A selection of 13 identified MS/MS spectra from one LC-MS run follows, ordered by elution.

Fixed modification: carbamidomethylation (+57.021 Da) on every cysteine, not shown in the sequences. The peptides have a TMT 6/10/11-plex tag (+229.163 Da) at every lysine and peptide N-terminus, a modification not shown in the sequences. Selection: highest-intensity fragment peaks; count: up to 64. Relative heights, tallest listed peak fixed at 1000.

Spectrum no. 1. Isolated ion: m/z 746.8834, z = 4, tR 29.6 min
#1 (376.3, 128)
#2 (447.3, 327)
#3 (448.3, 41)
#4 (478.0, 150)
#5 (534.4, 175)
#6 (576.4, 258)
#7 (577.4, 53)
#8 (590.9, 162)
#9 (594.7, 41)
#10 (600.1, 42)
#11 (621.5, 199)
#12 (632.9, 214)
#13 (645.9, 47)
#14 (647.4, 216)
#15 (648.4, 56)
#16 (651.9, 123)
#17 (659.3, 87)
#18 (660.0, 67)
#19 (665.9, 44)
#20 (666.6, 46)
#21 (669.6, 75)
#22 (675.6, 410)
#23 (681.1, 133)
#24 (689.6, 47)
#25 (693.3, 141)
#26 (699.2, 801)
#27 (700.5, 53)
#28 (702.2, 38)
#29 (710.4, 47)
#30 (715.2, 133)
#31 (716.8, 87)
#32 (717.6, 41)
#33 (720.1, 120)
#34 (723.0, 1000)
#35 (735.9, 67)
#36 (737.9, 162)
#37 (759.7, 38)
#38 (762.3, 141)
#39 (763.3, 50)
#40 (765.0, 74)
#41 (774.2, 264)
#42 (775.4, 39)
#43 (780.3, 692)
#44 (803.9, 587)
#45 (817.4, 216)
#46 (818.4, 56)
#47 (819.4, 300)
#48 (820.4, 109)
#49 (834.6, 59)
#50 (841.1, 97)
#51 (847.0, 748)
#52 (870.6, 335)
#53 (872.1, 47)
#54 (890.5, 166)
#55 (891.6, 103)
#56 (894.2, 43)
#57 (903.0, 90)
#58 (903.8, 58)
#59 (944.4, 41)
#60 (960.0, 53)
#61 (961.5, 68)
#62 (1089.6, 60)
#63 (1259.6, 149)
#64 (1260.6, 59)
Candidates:
  GCALADHLLHTQPHDGAAAGDAEAK	almost certain
Formula: C121[13C]8H204N36[15N]2O41S
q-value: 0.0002
Fragment assignments: 376.3: y1 | 447.3: y2 | 576.4: y3 | 647.4: y4 | 819.4: y6 | 890.5: y7 | 961.5: y8 | 1089.6: y10 | 720.1: y13^2 | 834.6: y15^2 | 903.0: y16^2 | 817.4: b6 | 478.0: b7^2 | 534.4: b8^2 | 590.9: b9^2 | 659.3: b10^2 | 774.2: b12^2 | 632.9: b15^3 | 651.9: b16^3 | 675.6: b17^3 | 699.2: b18^3 | 723.0: b19^3 | 780.3: b21^3 | 803.9: b22^3 | 870.6: b24^3 | 765.0: b12-H2O^2 | 847.0: y23^3 or b23^3 | 448.3: y2 M+1 | 577.4: y3 M+1 | 648.4: y4 M+1 | 818.4: b6 M+1 | 820.4: y6 M+1 | 891.6: y7 M+1

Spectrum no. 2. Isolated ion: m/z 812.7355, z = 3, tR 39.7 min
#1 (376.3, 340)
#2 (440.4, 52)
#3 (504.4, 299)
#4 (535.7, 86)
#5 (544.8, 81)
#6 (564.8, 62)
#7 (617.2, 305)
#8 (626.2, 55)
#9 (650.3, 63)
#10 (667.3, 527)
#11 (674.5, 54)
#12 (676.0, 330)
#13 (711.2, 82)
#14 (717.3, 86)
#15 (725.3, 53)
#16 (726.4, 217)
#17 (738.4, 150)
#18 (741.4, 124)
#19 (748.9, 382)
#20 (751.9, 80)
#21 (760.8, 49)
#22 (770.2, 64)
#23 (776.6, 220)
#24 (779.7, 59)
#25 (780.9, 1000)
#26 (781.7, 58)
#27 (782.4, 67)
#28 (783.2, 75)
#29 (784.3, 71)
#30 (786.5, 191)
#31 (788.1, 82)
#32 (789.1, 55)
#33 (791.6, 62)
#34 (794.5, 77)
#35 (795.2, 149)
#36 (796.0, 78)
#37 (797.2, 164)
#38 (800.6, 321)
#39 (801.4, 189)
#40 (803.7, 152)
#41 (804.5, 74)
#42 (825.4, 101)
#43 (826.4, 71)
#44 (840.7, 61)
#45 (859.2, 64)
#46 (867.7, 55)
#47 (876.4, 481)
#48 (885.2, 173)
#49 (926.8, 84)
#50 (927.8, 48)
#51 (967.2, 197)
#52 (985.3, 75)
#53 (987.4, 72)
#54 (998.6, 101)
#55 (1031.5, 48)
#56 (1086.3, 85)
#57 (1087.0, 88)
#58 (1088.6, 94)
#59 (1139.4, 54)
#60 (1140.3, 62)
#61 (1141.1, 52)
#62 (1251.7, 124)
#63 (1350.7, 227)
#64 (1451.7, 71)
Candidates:
  EWEGQGATYVTCSAYQK	almost certain
Formula: C102[13C]8H164N24[15N]2O34S
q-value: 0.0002
Fragment assignments: 376.3: y1 | 504.4: y2 | 667.3: y3 | 738.4: y4 | 825.4: y5 | 725.3: y10^2 | 760.8: y11^2 | 674.5: b3 | 1088.6: b8 | 544.8: b8^2 | 1251.7: b9 | 1350.7: b10 | 676.0: b10^2 | 1451.7: b11 | 726.4: b11^2 | 967.2: b15^2 | 617.2: b9-H2O^2 | 876.4: b14-H2O^2

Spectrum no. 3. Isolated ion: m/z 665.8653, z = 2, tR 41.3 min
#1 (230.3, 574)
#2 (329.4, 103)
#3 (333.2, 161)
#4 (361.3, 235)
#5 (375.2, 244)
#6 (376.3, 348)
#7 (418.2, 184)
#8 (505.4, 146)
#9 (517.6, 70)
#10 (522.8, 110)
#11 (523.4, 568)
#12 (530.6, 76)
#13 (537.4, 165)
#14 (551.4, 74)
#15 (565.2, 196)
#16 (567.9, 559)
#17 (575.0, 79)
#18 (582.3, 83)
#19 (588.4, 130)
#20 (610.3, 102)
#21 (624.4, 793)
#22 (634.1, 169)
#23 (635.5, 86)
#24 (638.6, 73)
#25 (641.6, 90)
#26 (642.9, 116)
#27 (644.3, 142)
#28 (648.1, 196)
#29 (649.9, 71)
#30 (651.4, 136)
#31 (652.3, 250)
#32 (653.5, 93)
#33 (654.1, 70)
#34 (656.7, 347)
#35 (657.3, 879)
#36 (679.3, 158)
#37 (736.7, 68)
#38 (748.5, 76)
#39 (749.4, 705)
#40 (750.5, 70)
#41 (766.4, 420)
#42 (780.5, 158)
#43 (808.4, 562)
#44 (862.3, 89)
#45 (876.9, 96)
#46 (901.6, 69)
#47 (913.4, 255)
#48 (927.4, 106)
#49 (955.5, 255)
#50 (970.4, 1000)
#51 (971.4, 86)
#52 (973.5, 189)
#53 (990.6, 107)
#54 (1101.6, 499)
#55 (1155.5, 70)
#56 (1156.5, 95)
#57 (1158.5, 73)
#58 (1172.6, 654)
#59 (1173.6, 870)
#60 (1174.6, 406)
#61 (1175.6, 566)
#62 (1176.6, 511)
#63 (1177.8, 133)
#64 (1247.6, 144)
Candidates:
  MGFNEFK	almost certain
Formula: C56[13C]8H97N11[15N]2O15S
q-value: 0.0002
Fragment assignments: 376.3: y1 | 523.4: y2 | 652.3: y3 | 766.4: y4 | 913.4: y5 | 970.4: y6 | 361.3: b1 | 418.2: b2 | 565.2: b3 | 679.3: b4 | 808.4: b5 | 955.5: b6 | 505.4: y2-H2O | 635.5: y3-NH3 | 748.5: y4-H2O | 333.2: a1 | 537.4: a3 | 927.4: a6 | 657.3: precursor-H2O^2 | 653.5: y3 M+1 | 971.4: y6 M+1

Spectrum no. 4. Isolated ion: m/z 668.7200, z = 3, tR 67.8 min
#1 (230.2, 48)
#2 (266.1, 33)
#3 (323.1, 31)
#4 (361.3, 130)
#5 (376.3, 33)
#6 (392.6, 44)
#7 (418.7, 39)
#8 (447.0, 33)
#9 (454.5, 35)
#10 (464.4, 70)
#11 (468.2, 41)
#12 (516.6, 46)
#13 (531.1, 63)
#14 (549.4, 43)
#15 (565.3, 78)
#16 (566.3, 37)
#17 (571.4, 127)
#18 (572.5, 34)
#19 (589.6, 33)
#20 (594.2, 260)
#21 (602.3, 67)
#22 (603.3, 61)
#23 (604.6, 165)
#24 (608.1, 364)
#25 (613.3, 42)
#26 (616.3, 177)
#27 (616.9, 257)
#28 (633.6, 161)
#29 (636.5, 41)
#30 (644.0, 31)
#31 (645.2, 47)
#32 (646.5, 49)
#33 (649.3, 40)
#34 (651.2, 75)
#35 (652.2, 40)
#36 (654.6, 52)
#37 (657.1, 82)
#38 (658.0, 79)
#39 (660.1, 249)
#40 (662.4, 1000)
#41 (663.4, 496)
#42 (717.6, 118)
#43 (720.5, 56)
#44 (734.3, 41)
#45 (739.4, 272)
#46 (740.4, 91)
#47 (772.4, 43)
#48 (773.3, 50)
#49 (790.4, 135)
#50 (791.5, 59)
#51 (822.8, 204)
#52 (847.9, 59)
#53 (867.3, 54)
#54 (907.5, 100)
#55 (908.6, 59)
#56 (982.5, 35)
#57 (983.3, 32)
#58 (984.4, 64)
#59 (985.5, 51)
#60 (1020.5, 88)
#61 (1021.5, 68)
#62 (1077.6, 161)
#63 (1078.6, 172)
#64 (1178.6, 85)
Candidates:
  MPLPAPALGHQPPPVPR	almost certain
Formula: C90[13C]4H151N24[15N]O21S
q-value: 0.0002
Fragment assignments: 468.2: y4 | 565.3: y5 | 662.4: y6 | 790.4: y7 | 464.4: y8^2 | 984.4: y9 | 549.4: y10^2 | 633.6: y12^2 | 717.6: y14^2 | 822.8: y16^2 | 571.4: b3 | 739.4: b5 | 907.5: b7 | 1020.5: b8 | 1077.6: b9 | 608.1: b10^2 | 720.5: b12^2 | 772.4: y7-H2O | 566.3: y5 M+1 | 572.5: b3 M+1 | 663.4: y6 M+1 | 740.4: b5 M+1 | 791.5: y7 M+1 | 908.6: b7 M+1 | 985.5: y9 M+1 | 1021.5: b8 M+1

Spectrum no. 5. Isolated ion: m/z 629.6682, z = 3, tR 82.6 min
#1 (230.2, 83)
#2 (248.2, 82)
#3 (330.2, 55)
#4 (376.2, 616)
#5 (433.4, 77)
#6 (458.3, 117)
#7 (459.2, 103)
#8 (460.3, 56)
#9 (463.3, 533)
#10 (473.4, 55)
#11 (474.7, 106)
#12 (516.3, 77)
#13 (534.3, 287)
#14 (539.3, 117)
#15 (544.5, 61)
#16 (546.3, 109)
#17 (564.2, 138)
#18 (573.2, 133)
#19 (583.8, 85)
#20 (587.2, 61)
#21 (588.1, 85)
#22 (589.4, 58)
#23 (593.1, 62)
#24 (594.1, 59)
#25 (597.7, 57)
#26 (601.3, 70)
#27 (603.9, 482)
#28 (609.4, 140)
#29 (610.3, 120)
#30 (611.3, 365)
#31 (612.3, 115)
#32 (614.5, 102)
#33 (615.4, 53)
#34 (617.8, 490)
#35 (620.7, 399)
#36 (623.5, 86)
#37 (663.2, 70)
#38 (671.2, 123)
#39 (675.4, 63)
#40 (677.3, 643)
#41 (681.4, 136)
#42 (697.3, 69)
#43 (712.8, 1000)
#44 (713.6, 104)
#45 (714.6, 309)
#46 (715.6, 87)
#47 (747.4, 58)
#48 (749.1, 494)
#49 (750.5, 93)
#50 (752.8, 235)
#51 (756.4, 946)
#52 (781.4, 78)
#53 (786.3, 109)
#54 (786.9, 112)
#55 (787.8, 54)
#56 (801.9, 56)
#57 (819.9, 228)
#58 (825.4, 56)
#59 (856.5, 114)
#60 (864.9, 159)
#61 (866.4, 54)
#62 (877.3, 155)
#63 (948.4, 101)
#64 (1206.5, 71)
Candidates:
  TNDFGLAEEFASK	almost certain
Formula: C79[13C]8H133N17[15N]2O27
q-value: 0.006
Fragment assignments: 376.2: y1 | 463.3: y2 | 534.3: y3 | 681.4: y4 | 877.3: b6 | 948.4: b7 | 474.7: b7^2 | 539.3: b8^2 | 1206.5: b9 | 603.9: b9^2 | 677.3: b10^2 | 712.8: b11^2 | 756.4: b12^2 | 516.3: y3-H2O

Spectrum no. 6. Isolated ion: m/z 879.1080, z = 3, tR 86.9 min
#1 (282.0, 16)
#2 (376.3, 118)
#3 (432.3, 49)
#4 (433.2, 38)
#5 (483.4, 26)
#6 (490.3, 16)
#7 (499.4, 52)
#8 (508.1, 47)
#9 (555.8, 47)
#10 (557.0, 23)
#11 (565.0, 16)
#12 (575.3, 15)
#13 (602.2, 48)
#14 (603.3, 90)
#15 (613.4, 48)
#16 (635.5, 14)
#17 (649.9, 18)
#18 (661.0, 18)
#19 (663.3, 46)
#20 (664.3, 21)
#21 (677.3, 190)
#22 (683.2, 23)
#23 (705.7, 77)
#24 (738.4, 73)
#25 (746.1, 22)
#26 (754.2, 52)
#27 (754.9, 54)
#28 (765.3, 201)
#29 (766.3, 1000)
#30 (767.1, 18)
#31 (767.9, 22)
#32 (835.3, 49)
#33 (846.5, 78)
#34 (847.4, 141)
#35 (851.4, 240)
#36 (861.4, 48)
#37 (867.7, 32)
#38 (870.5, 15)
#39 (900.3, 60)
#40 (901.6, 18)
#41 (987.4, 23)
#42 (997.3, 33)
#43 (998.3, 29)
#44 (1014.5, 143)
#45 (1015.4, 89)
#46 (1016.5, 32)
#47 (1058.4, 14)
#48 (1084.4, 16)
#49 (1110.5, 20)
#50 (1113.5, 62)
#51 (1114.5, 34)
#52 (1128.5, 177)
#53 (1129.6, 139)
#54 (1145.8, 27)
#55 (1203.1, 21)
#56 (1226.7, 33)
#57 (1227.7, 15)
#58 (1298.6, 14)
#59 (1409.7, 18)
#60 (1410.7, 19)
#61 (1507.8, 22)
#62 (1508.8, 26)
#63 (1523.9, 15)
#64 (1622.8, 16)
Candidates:
  LCCPPGTLPLALVNGCAEHNGR	almost certain
Formula: C108[13C]4H184N33[15N]O33S3
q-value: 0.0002
Fragment assignments: 683.2: y6 | 900.3: y8 | 1014.5: y9 | 1113.5: y10 | 1226.7: y11 | 1410.7: y13 | 1507.8: y14 | 861.4: y16^2 | 765.3: y21^3 | 663.3: b3 | 1128.5: b8 | 1409.7: b11 | 1145.8: b19^2 | 664.3: b3 M+1 | 1114.5: y10 M+1 | 1129.6: b8 M+1 | 1227.7: y11 M+1 | 1508.8: y14 M+1

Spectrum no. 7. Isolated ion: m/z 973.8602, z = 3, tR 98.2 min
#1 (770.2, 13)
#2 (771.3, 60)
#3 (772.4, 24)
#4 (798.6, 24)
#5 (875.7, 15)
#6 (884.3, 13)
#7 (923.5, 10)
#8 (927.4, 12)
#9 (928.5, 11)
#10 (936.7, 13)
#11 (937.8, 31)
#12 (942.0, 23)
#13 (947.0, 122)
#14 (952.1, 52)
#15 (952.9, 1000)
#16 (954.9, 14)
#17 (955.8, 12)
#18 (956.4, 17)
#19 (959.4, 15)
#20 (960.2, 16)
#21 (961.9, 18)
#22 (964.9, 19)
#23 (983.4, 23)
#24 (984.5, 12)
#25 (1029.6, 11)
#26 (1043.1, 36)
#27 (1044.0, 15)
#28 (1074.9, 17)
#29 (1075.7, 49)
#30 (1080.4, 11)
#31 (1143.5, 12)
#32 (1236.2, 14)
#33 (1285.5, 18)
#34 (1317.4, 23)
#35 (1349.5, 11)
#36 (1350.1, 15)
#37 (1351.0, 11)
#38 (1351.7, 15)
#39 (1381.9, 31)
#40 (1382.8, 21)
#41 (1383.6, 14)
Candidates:
  GVVM(+15.99)ETFGSGNGPTKPDLLQELR	highly likely
Formula: C122[13C]8H213N31[15N]2O40S
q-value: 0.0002
Fragment assignments: 771.3: y6 | 983.4: y8 | 798.6: y12^2 | 1317.4: y22^2 | 947.0: y16-H2O^2 | 772.4: y6 M+1 | 984.5: y8 M+1

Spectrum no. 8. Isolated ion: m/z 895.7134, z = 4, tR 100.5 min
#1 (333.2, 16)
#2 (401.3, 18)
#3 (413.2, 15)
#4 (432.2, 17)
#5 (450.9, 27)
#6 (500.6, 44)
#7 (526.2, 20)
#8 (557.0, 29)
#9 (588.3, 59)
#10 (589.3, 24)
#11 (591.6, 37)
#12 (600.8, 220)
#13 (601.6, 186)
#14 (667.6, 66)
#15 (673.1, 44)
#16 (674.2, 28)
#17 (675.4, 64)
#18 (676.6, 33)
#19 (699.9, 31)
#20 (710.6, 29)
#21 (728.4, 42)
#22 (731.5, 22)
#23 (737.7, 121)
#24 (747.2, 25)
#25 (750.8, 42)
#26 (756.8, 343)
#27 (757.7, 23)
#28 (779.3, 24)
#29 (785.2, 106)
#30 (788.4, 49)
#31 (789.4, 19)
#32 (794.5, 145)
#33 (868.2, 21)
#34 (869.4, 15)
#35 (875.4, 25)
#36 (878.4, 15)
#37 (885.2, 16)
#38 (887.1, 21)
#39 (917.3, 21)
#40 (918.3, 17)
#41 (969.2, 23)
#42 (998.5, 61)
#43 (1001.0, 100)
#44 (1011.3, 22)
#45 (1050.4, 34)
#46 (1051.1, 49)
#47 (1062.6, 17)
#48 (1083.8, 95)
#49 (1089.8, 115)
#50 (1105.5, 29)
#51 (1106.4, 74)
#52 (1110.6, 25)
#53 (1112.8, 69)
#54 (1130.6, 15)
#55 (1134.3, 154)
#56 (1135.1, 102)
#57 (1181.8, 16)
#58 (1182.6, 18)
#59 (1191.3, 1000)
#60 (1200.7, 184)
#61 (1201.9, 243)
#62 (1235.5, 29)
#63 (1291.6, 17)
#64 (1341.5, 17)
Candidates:
  EAYHAVVLSYGAEDHQPLGIPGEELSGVVSAR	almost certain
Formula: C156[13C]4H248N41[15N]O51
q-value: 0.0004
Fragment assignments: 333.2: y3 | 432.2: y4 | 588.3: y6 | 675.4: y7 | 788.4: y8 | 1200.7: y12 | 1191.3: y23^2 | 450.9: b6^2 | 1112.8: b8 | 557.0: b8^2 | 710.6: b11^2 | 1001.0: b16^2 | 1105.5: b18^2 | 737.7: b18^3 | 1134.3: b19^2 | 756.8: b19^3 | 794.5: y23^3 or b20^3 | 589.3: y6 M+1 | 789.4: y8 M+1

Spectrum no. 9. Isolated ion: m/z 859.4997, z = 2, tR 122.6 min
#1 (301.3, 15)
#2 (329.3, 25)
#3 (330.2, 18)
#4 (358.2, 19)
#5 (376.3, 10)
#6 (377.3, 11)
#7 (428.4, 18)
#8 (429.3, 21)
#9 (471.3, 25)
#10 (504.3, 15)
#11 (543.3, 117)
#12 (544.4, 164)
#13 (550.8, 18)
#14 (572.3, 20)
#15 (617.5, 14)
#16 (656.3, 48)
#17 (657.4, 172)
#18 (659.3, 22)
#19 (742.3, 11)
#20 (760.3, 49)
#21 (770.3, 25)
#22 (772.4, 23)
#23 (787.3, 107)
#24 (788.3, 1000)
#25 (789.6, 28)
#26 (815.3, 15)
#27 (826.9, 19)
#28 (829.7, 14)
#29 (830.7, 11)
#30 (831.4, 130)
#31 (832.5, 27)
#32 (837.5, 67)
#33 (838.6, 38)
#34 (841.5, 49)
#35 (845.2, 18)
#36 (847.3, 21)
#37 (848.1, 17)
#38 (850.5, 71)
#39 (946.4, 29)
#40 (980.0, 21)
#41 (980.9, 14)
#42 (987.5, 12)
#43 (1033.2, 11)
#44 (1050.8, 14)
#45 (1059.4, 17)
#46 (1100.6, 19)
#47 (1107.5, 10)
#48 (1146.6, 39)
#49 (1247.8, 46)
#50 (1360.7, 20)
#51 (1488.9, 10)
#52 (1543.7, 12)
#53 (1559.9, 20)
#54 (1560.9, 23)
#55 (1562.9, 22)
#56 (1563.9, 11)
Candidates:
  GALTSITNLATSLAR	highly likely
Formula: C71[13C]4H133N20[15N]O24
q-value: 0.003
Fragment assignments: 946.4: y9 | 1146.6: y11 | 1247.8: y12 | 1360.7: y13 | 471.3: b3 | 572.3: b4 | 659.3: b5 | 772.4: b6 | 1100.6: b9 | 429.3: y4-NH3 | 544.4: a4 | 850.5: precursor-H2O^2

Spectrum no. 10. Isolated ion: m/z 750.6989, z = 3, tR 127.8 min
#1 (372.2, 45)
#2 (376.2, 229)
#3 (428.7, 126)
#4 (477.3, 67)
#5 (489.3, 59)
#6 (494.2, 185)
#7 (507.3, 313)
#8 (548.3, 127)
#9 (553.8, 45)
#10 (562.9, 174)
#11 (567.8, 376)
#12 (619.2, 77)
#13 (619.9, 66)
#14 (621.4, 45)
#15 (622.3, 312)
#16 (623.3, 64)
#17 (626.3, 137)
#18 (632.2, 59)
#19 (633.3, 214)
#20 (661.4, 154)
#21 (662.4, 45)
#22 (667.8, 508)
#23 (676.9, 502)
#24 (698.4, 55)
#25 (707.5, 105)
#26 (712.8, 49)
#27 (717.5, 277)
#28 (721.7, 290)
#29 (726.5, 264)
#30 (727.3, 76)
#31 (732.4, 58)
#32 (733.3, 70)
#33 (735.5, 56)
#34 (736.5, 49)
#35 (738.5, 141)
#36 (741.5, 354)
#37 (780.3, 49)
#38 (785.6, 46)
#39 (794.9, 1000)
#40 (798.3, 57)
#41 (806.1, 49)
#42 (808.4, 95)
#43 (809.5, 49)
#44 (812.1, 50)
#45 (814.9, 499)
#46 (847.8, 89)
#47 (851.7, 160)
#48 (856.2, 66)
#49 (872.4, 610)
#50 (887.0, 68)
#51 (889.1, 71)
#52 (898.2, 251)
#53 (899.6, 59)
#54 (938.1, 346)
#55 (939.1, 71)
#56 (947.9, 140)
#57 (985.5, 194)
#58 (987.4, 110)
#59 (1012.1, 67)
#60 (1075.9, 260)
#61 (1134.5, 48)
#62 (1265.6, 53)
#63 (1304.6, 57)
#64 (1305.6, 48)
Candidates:
  HDFNIMFMSFEDMK	almost certain
Formula: C96[13C]8H154N20[15N]2O27S3
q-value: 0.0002
Fragment assignments: 376.2: y1 | 507.3: y2 | 622.3: y3 | 985.5: y6 | 632.2: y8^2 | 372.2: b4^2 | 428.7: b5^2 | 987.4: b6 | 494.2: b6^2 | 1134.5: b7 | 567.8: b7^2 | 1265.6: b8 | 633.3: b8^2 | 676.9: b9^2 | 814.9: b11^2 | 872.4: b12^2 | 938.1: b13^2 | 489.3: y2-H2O | 733.3: y4-H2O | 667.8: b9-H2O^2 | 741.5: b10-H2O^2

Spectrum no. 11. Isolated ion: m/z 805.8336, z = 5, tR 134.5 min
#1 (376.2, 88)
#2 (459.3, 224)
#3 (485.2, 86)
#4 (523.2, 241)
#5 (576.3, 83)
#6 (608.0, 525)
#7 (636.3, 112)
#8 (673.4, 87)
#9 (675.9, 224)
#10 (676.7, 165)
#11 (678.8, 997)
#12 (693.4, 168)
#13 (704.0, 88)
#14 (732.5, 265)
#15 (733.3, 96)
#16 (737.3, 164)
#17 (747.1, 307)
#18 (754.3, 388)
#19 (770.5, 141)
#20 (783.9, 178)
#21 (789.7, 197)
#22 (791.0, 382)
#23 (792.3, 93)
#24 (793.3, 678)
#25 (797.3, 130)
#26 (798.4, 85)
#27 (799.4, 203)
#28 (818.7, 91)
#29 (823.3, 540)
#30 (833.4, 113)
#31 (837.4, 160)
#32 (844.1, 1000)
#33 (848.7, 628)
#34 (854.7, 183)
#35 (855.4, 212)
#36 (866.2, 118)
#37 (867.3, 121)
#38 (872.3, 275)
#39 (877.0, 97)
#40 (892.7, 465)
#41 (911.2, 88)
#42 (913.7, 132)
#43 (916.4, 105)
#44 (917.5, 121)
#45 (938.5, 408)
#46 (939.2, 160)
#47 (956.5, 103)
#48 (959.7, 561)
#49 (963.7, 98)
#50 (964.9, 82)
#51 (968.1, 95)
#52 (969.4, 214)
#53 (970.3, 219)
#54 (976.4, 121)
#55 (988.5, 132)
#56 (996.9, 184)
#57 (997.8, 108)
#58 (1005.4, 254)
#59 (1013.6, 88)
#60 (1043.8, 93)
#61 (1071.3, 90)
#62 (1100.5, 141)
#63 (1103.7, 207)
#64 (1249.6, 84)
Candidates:
  VILEDVAMLHIKPDQFTYTSDHFETIM(+15.99)K	almost certain
Formula: C175[13C]12H293N38[15N]3O52S2
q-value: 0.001
Fragment assignments: 376.2: y1 | 523.2: y2 | 636.3: y3 | 737.3: y4 | 866.2: y5 | 1013.6: y6 | 996.9: y14^2 | 892.7: y18^3 | 938.5: y19^3 | 799.4: b5 | 969.4: b7 | 1100.5: b8 | 675.9: b10^2 | 732.5: b11^2 | 911.2: b12^2 | 959.7: b13^2 | 678.8: b14^3

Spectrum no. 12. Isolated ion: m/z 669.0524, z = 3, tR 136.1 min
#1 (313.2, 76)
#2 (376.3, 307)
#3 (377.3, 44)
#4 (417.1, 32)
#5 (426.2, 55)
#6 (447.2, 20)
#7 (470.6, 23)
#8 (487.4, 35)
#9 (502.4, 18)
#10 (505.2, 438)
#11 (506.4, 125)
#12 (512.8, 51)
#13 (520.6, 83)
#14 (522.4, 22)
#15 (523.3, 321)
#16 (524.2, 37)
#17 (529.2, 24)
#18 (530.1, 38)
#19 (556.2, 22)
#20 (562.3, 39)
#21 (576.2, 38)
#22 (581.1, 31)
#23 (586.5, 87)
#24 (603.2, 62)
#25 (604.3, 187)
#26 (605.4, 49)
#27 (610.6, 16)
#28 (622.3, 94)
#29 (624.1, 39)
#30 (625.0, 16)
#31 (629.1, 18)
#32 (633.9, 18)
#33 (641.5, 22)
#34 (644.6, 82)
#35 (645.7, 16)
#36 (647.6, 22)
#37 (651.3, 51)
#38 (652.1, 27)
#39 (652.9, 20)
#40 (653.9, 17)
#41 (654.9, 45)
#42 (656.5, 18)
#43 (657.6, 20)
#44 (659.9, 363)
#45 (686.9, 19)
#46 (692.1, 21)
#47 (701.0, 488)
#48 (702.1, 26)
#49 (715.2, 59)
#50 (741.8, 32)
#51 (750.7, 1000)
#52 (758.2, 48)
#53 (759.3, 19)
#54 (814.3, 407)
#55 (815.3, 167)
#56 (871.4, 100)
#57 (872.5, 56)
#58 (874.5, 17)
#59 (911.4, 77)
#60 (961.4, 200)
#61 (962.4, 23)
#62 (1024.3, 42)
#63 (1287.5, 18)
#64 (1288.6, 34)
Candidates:
  WQTLLSVDDLVEK picked at isotope +1	highly likely
  M(+15.99)EVVEAAAQLQTLK	less likely
Formula: C86[13C]8H152N18[15N]2O27
Fragment assignments, taking the likeliest candidate: 376.3: y1 | 505.2: y2 | 604.3: y3 | 624.1: y9^2 | 758.2: b4 | 871.4: b5 | 529.2: b7^2 | 1287.5: b9 | 644.6: b9^2 | 701.0: b10^2 | 750.7: b11^2 | 487.4: y2-H2O | 586.5: y3-H2O or b8^2 | 377.3: y1 M+1 | 506.4: y2 M+1 | 605.4: y3 M+1 | 759.3: b4 M+1 | 872.5: b5 M+1

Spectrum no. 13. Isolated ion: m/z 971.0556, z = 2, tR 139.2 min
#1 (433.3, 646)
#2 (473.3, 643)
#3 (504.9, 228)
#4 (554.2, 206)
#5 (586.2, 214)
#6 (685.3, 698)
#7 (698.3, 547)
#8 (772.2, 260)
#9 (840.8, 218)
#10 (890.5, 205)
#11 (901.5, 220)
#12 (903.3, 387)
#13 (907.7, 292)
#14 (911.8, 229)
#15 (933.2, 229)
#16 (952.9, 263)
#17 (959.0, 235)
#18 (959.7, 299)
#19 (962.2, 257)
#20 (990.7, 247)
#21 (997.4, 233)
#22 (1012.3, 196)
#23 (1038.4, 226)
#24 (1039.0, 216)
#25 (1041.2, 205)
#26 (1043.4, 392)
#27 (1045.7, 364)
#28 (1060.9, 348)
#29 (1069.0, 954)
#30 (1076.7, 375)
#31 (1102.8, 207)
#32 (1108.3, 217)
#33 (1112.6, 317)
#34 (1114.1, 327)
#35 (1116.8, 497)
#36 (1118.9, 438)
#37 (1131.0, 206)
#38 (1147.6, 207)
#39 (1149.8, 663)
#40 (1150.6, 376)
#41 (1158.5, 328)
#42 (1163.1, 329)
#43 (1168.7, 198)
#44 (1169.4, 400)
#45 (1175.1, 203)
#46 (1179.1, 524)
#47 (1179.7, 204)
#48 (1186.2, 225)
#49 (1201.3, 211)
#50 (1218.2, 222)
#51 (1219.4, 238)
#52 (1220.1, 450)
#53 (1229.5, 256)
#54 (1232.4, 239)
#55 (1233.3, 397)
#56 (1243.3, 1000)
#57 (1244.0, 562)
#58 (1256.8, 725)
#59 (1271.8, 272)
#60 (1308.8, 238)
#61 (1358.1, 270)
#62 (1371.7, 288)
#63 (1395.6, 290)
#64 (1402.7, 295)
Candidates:
  NLLDSMPQDAIILLR	highly likely
Formula: C83[13C]4H150N21[15N]O25S
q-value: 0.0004
Fragment assignments: 698.3: y6 | 1038.4: y9 | 1169.4: y10 | 1256.8: y11 | 1371.7: y12 | 685.3: b4 | 772.2: b5 | 903.3: b6 | 1243.3: b9 | 962.2: precursor-H2O^2

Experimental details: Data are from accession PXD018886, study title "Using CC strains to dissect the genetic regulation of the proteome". Species: Mus musculus. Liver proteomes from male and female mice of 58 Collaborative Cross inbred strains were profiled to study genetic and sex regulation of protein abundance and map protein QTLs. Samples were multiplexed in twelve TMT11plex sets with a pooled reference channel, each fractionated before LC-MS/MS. Experimental condition: material: liver; strain: Collaborative Cross inbred strains (mixed); mixed: 10 Collaborative Cross mice of both sexes plus pooled reference channel. The digesting enzyme was trypsin. How were the spectra acquired? On Orbitrap Fusion Lumos, using CID. Low-resolution MS/MS; allow 0.5 m/z on fragment masses.